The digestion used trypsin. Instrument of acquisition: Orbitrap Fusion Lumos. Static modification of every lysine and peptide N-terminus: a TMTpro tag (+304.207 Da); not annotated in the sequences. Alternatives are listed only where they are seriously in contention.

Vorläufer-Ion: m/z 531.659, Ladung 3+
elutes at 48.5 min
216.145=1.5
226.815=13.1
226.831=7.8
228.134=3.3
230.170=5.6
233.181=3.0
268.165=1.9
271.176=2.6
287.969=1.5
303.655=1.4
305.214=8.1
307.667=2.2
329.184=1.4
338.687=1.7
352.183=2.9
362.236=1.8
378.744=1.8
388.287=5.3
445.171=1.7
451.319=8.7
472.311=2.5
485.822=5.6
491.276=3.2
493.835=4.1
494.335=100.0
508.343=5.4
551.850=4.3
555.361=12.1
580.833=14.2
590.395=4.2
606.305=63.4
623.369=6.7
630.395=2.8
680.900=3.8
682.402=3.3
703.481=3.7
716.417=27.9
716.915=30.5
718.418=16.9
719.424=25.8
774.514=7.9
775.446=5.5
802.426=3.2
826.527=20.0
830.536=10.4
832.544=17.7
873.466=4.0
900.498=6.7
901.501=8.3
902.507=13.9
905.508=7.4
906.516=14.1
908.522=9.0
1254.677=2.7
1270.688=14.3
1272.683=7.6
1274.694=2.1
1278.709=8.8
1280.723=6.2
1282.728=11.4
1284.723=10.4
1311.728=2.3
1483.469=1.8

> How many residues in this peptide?
Peptide length = 9 residues.

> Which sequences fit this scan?
1. GEDPVAIRK (confidence 0.99)

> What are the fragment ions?
internal PVA 268.165, cleaved tag 305.214, b1 362.236, y1 451.319, y6-NH3^2 485.822, b2 491.276, y6^2 494.335, y7^2 551.850, y2-NH3 590.395, b3 606.305, y3-NH3 703.481, y4-NH3 774.514, b5 802.426, b6 873.466

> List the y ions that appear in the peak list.
y1, y6 and y7.

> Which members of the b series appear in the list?
b1, b2, b3, b5 and b6.